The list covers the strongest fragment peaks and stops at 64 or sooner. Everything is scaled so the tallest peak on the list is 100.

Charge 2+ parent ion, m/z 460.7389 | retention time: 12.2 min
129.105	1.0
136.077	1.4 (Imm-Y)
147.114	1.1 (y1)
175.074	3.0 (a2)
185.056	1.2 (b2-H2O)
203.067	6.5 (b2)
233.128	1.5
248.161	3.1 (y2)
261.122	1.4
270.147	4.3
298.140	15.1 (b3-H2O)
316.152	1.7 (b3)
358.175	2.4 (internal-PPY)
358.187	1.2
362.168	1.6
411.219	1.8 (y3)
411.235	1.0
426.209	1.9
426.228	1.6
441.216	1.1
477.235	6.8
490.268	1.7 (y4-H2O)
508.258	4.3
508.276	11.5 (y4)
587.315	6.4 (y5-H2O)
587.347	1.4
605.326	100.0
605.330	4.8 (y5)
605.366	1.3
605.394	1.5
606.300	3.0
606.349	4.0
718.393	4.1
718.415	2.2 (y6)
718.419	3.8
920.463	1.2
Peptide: DSLPPYTK [confident, 99%]
Modified residues: none
Theoretical neutral mass: 919.4651 Da
Precursor error: -2.0 ppm
Stretches of unproven order: D1-S2

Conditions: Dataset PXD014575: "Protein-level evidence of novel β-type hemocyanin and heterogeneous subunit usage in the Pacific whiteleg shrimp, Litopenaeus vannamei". Sample organism: Penaeus vannamei. Protein digestion was performed with trypsin. Instrument used: TripleTOF 5600.